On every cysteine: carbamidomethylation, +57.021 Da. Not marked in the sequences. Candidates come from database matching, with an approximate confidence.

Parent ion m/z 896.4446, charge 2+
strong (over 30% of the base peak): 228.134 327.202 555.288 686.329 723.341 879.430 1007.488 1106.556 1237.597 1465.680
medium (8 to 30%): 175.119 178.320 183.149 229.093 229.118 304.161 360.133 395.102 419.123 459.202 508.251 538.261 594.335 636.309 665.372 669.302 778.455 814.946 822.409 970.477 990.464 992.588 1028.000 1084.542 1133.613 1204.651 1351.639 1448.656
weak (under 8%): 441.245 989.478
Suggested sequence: [+43.0058]-ALVNNMVQGVSQGFER (prob. 85%)
Mods: carbamylation on the N-terminus | Formula: C75H122N24O25S | Precursor error: +0.7 ppm | Measured neutral mass: 1790.875 Da
Peak assignments:
* 175.119 = y1
* 304.161 = y2
* 508.251 = y4
* 636.309 = y5
* 723.341 = y6
* 822.409 = y7
* 879.430 = y8
* 1007.488 = y9
* 1106.556 = y10
* 1237.597 = y11
* 1351.639 = y12
* 1465.680 = y13
* 228.134 = b2
* 327.202 = b3
* 441.245 = b4
* 555.288 = b5
* 686.329 = b6
* 970.477 = b9
* 989.478 = y9-H2O
* 990.464 = y9-NH3
* 1448.656 = y13-NH3
* 538.261 = b5-NH3
* 669.302 = b6-NH3
* 229.093 = int. NN
* 360.133 = int. NNM
* 459.202 = int. VNNM

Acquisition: Recorded for this sample: organism: Homo sapiens; method: Orbitrap Fusion Lumos, trypsin digest, EThcD. The digestion used trypsin. How were the ions fragmented? By HCD.